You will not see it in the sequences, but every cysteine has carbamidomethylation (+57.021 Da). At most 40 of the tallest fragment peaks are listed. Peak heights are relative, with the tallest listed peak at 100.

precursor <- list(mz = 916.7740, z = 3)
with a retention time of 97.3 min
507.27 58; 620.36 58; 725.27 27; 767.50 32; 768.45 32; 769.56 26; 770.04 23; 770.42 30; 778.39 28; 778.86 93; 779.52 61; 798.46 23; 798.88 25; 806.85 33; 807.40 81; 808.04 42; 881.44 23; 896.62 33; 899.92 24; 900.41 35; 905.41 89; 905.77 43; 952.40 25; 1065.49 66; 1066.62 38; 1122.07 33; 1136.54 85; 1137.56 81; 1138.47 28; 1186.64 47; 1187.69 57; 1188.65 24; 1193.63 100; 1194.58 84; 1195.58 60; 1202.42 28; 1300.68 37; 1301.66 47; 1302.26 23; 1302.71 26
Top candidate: HTGPGVLSMANAGPGTNGSQFFLCTVK
Match confidence: 90%
Modified residues: only the fixed ones | Molecular formula: C119H186N34O37S2 | Error: -5.7 ppm | Organism: Prymnesium parvum | Measured neutral mass: 2747.300 Da
Matched peaks:
507.27: y4
620.36: y5
767.50: y6
1186.64: y10
1300.68: y11
778.86: y14++
806.85: y15++
899.92: y17++
1065.49: b11
1136.54: b12
1193.63: b13
725.27: b16++
1301.66: b26++
1066.62: b11 M+1
1194.58: b13 M+1

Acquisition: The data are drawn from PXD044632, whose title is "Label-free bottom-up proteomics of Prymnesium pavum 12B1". This one is from Prymnesium parvum. Sample conditions: strain: 12B1; material: lyophilized cell pellet; extract: tryptic peptides (urea/SDS lysate). Proteolysis was carried out with trypsin. Spectra were acquired by CID fragmentation; the instrument was Orbitrap Fusion. Low-resolution MS/MS; allow 0.5 m/z on fragment masses.